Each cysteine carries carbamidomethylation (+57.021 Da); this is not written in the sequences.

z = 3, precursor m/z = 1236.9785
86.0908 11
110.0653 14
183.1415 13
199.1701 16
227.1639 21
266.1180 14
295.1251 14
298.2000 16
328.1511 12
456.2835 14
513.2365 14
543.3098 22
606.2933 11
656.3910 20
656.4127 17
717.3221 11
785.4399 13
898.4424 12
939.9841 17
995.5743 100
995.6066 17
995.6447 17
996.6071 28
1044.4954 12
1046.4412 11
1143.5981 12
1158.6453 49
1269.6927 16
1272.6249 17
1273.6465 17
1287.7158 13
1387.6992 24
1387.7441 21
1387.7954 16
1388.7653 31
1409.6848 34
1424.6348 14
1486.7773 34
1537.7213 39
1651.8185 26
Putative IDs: {"LLAEAFDHFVEHKLINPTFVTQYPIEISPLAR": "fairly high"}
Modified residues: none; Molecular formula: C175H266N42O47; Error: -15.6 ppm; Bond coverage: 15 of 31; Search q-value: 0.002; Protein: Lysine--tRNA ligase (lysS, A0ABD4B5X3); Residues: 358-389; Organism: Helicobacter pylori; Order not shown by the fragments: E4-F9, L14-F19, T21-Q22, P24-I25, P29-R32
Assignments: 995.5743 y9 | 1158.6453 y10 | 1537.7213 b13 | 1409.6848 b12 | 1486.7773 y13 | 1388.7653 y12 13C | 543.3098 y5 | 227.1639 b2 | 1387.7441 y12 | 1273.6465 b11 13C | 656.4127 y6 | 1272.6249 b11 | 1269.6927 y11-NH3 | 298.2000 b3 | 199.1701 a2 | 456.2835 y4 | 513.2365 HFVE internal | 785.4399 y7 | 1044.4954 b9 | 1143.5981 b10

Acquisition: Recorded for this sample: organism: Helicobacter pylori. Proteins were proteolysed with trypsin.